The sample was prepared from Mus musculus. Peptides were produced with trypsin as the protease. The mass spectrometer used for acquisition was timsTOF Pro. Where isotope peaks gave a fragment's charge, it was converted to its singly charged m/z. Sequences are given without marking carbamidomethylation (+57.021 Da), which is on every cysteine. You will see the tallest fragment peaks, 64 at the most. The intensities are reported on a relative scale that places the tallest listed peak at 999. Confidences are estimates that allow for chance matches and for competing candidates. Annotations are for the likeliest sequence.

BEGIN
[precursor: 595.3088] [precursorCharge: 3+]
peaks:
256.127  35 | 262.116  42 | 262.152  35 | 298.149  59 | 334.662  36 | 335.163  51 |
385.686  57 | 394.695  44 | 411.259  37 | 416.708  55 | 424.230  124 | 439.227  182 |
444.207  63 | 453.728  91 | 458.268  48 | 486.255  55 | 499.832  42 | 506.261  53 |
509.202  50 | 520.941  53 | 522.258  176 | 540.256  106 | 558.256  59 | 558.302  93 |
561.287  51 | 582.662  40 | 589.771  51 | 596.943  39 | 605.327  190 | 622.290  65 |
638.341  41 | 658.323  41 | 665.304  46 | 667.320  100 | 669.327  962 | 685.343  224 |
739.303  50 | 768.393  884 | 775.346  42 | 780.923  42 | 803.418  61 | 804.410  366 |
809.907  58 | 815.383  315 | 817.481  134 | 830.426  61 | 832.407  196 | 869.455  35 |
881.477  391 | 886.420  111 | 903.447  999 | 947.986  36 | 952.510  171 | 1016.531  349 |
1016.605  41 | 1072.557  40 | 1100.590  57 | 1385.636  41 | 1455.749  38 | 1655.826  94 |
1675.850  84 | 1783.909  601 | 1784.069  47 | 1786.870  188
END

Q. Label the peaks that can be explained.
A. 262.116 -> internal FN, 334.662 -> b6-NH3++, 335.163 -> y5++, 416.708 -> b7++, 424.230 -> b4, 509.202 -> internal VFM(+15.99)D, 522.258 -> y4, 558.302 -> b10++, 605.327 -> y5-CH4SO, 669.327 -> y5, 685.343 -> b6, 768.393 -> y6, 804.410 -> a7, 815.383 -> b7-NH3, 817.481 -> y7-CH4SO, 832.407 -> b7, 881.477 -> y7, 886.420 -> b8-NH3, 903.447 -> b8, 952.510 -> y8, 1016.531 -> b9, 1655.826 -> y14, 1783.909 -> p

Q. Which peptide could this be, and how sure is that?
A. KGTHFNFAIVFM(+15.99)DLK, probability 0.99

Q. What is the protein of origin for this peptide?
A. Histone deacetylase complex subunit SAP18 (Sap18, O55128), residues 83 to 97 (other genes whose proteins hold it: 1).

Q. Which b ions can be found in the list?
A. b4, b6, b7, b8, b9 and b10.